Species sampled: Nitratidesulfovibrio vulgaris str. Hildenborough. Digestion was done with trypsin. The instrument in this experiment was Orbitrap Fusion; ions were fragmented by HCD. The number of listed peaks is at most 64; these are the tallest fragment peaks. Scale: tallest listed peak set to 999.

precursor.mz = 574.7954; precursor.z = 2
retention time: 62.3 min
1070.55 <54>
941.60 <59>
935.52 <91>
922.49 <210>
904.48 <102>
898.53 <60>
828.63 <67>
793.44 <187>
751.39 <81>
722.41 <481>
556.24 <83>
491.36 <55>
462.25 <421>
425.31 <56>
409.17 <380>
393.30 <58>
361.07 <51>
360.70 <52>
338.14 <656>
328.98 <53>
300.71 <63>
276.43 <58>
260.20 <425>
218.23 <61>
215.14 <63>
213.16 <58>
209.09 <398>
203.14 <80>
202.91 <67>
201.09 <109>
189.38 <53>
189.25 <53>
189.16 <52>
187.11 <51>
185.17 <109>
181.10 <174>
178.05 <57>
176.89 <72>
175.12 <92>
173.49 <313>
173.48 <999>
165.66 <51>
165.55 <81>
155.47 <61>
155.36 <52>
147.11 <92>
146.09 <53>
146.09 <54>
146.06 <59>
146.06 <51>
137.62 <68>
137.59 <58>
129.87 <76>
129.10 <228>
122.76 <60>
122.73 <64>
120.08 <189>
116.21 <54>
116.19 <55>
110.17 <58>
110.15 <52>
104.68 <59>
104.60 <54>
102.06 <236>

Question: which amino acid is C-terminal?
Lysine (K)

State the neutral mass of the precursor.
Evaluating 2 × (m/z − 1.00728) gives 1147.576 Da.

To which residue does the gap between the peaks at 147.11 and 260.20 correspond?
Between the peaks lies a gap of 113.09, matching leucine or isoleucine (L/I), for which the residue mass is 113.08.

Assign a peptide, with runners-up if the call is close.
- EPEAFLSDLK (99%)

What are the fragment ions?
147.11 -> y1; 260.20 -> y2; 462.25 -> y4; 722.41 -> y6; 793.44 -> y7; 922.49 -> y8; 129.10 -> y1-18; 904.48 -> y8-18; 209.09 -> b2-18; 338.14 -> b3-18; 409.17 -> b4-18; 556.24 -> b5-18; 102.06 -> a1; 201.09 -> internal EA; 120.08 -> imm(F)

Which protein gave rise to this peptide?
Cysteine--tRNA ligase (cysS, Q72BQ5), residues 417 to 426.

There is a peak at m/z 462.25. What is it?
m/z: 462.25 | Ion: y4 | Description: the last 4 residues (SDLK), charge 1+

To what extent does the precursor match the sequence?
Calc. m/z 574.7953, error +0.1 ppm.